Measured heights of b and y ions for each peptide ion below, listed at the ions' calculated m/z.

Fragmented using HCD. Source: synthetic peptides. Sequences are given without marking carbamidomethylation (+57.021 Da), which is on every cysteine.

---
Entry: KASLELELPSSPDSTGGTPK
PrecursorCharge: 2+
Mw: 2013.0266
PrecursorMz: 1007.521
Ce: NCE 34
mz_values: [147.11, 200.14, 244.17, 287.17, 345.21, 529.30, 743.38, 1454.74, 1485.74, 1669.83]
intensity_values: [9, 4, 13, 6, 6, 54, 19, 3, 100, 8]
assignment: ["y1", "b2", "y2", "b3", "y3", "b5", "y15^2", "b14", "y15", "b17"]

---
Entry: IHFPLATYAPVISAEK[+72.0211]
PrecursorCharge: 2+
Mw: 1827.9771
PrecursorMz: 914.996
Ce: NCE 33
mz_values: [110.07, 251.15, 348.18, 398.22, 419.21, 506.25, 608.36, 619.33, 679.39, 716.39, 780.44, 789.92, 815.45, 886.49, 943.50, 1014.54, 1049.55, 1150.60, 1210.66, 1221.64, 1334.72, 1431.77, 1578.84]
intensity_values: [9, 100, 4, 96, 3, 10, 2, 8, 2, 2, 2, 1, 34, 13, 1, 6, 8, 10, 2, 10, 4, 40, 9]
assignment: ["immonium H", "b2", "y2", "b3", "y3", "y4", "b5", "y5", "b6", "y13^2", "b7", "y14^2", "y7", "y8", "b8", "b9", "y9", "y10", "b11", "y11", "y12", "y13", "y14"]

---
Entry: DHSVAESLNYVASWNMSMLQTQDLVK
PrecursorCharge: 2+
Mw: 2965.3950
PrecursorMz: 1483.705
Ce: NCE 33
mz_values: [147.11, 253.09, 340.13, 359.27, 439.19, 510.23, 602.35, 639.27, 703.40, 726.31, 831.46, 839.39, 944.54, 953.43, 1075.58, 1116.50, 1215.56, 1286.60, 1751.85]
intensity_values: [16, 100, 74, 22, 46, 47, 21, 63, 39, 22, 18, 20, 26, 34, 15, 64, 19, 22, 25]
assignment: ["y1", "b2", "b3", "y3", "b4", "b5", "y5", "b6", "y6", "b7", "y7", "b8", "y8", "b9", "y9", "b10", "b11", "b12", "y15"]

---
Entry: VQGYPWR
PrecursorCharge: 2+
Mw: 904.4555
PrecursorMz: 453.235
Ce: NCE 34
mz_values: [175.12, 228.13, 285.16, 361.20, 458.25, 621.31, 678.34, 806.39]
intensity_values: [42, 15, 5, 5, 38, 8, 100, 18]
assignment: ["y1", "b2", "b3", "y2", "y3", "y4", "y5", "y6"]

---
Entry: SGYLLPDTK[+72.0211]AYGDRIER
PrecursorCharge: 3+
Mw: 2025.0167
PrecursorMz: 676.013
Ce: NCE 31
mz_values: [145.06, 175.12, 209.13, 304.16, 308.12, 344.69, 373.20, 417.25, 421.21, 454.73, 490.25, 524.27, 534.29, 573.35, 590.31, 631.34, 640.83, 641.32, 688.37, 698.35, 745.40, 746.87, 803.42, 805.40, 859.96, 941.49, 979.50, 1118.57, 1280.66, 1338.66]
intensity_values: [3, 14, 1, 1, 44, 3, 3, 3, 15, 1, 2, 1, 5, 5, 1, 1, 25, 15, 6, 5, 1, 100, 25, 1, 12, 2, 1, 1, 1, 1]
assignment: ["b2", "y1", "y3^2", "y2", "b3", "y5^2", "y6^2", "y3", "b4", "y7^2", "y8^2", "b9^2", "b5", "y4", "y9^2", "b6", "y10^2", "b11^2", "y5", "y11^2", "y6", "y12^2", "y13^2", "b14^2", "y14^2", "y15^2", "y8", "b10", "y10", "b12"]

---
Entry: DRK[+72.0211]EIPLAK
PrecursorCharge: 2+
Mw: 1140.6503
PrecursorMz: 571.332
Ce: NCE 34
mz_values: [147.11, 218.15, 272.14, 301.15, 331.23, 357.69, 406.22, 428.29, 462.76, 472.25, 498.28, 513.82, 541.37, 601.29, 714.38, 811.43, 870.53, 924.51, 995.55]
intensity_values: [55, 92, 2, 3, 4, 11, 39, 32, 4, 1, 2, 16, 4, 46, 100, 5, 2, 66, 48]
assignment: ["y1", "y2", "b2", "b4^2", "y3", "b5^2", "b6^2", "y4", "b7^2", "b3", "b8^2", "y8^2", "y5", "b4", "b5", "b6", "y7", "b7", "b8"]

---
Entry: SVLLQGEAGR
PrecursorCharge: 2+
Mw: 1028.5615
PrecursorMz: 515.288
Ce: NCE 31
mz_values: [175.12, 187.11, 232.14, 300.19, 303.18, 309.15, 365.70, 413.28, 422.24, 432.22, 489.24, 541.33, 617.30, 727.40, 730.38, 843.47, 942.54]
intensity_values: [90, 100, 13, 73, 22, 16, 8, 5, 2, 4, 61, 3, 75, 14, 67, 50, 1]
assignment: ["y1", "b2", "y2", "b3", "y3", "y6^2", "y7^2", "b4", "y8^2", "y4", "y5", "b5", "y6", "b7", "y7", "y8", "y9"]

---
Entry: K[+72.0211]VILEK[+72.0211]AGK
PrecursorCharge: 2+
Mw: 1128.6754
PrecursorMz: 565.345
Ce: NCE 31
mz_values: [147.11, 204.13, 275.17, 300.19, 359.21, 413.28, 475.29, 492.29, 526.36, 604.33, 655.40, 717.41, 830.50, 926.56, 929.57]
intensity_values: [6, 10, 10, 45, 1, 16, 12, 1, 1, 20, 1, 42, 100, 2, 13]
assignment: ["y1", "y2", "y3", "b2", "y6^2", "b3", "y4", "b8^2", "b4", "y5", "b5", "y6", "y7", "b7", "y8"]

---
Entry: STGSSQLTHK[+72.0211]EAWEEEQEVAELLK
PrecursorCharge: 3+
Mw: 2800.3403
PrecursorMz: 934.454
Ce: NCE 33
mz_values: [147.11, 189.09, 260.20, 333.14, 573.36, 672.43, 801.47, 929.53, 1058.57, 1187.62, 1299.62, 1316.66]
intensity_values: [87, 52, 68, 31, 67, 48, 61, 41, 67, 84, 100, 84]
assignment: ["y1", "b2", "y2", "b4", "y5", "y6", "y7", "y8", "y9", "y10", "b12", "y11"]

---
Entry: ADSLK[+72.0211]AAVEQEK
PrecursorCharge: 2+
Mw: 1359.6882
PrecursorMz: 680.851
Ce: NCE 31
mz_values: [147.11, 187.07, 274.10, 276.16, 387.19, 404.21, 414.73, 487.76, 533.26, 544.30, 587.30, 632.33, 658.34, 703.36, 729.38, 774.40, 957.49, 974.52, 1087.60, 1174.63]
intensity_values: [41, 20, 43, 8, 21, 22, 2, 12, 31, 18, 3, 23, 10, 56, 1, 100, 1, 70, 10, 3]
assignment: ["y1", "b2", "b3", "y2", "b4", "y3", "b8^2", "y8^2", "y4", "y9^2", "b5", "y5", "b6", "y6", "b7", "y7", "b9", "y8", "y9", "y10"]

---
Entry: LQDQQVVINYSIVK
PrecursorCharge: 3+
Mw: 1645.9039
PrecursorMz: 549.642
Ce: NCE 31
mz_values: [147.11, 242.15, 246.18, 357.18, 359.27, 362.21, 418.75, 446.30, 485.24, 517.82, 609.36, 613.29, 712.36, 723.40, 811.43, 836.49, 924.51, 935.56, 1034.62, 1162.68]
intensity_values: [33, 33, 21, 27, 14, 1, 4, 24, 30, 1, 25, 67, 63, 88, 16, 100, 6, 43, 5, 1]
assignment: ["y1", "b2", "y2", "b3", "y3", "y6^2", "y7^2", "y4", "b4", "y9^2", "y5", "b5", "b6", "y6", "b7", "y7", "b8", "y8", "y9", "y10"]

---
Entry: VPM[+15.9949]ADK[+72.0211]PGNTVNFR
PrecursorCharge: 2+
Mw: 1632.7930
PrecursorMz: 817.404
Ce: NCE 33
mz_values: [175.12, 197.13, 322.19, 344.16, 436.23, 452.74, 530.23, 535.30, 550.26, 552.79, 636.35, 730.34, 730.35, 750.39, 767.87, 807.41, 904.46, 1104.58, 1219.61, 1290.64, 1437.68]
intensity_values: [13, 7, 3, 2, 4, 1, 3, 3, 2, 2, 5, 4, 4, 2, 20, 8, 100, 28, 17, 24, 6]
assignment: ["y1", "b2", "y2", "b3", "y3", "y8^2", "b5", "y4", "b10^2", "y9^2", "y5", "b6", "b13^2", "y6", "y13^2", "y7", "y8", "y9", "y10", "y11", "y12"]

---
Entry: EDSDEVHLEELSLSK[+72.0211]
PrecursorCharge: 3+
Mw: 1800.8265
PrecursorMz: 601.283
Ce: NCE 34
mz_values: [110.07, 245.08, 332.11, 564.30, 613.83, 678.36, 735.87, 748.41, 779.39, 836.90, 877.45, 925.39, 990.54, 1127.59]
intensity_values: [100, 53, 19, 71, 15, 46, 65, 23, 67, 10, 45, 10, 54, 31]
assignment: ["y1^2", "b2", "b3", "y9^2", "y10^2", "y11^2", "y12^2", "y6", "y13^2", "y14^2", "y7", "b8", "y8", "y9"]

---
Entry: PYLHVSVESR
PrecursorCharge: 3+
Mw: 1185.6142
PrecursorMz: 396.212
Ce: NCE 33
mz_values: [175.12, 261.12, 262.15, 374.21, 391.19, 407.21, 490.26, 511.27, 577.29, 676.36, 813.42]
intensity_values: [76, 16, 64, 15, 22, 22, 21, 19, 100, 54, 16]
assignment: ["y1", "b2", "y2", "b3", "y3", "y7^2", "y4", "b4", "y5", "y6", "y7"]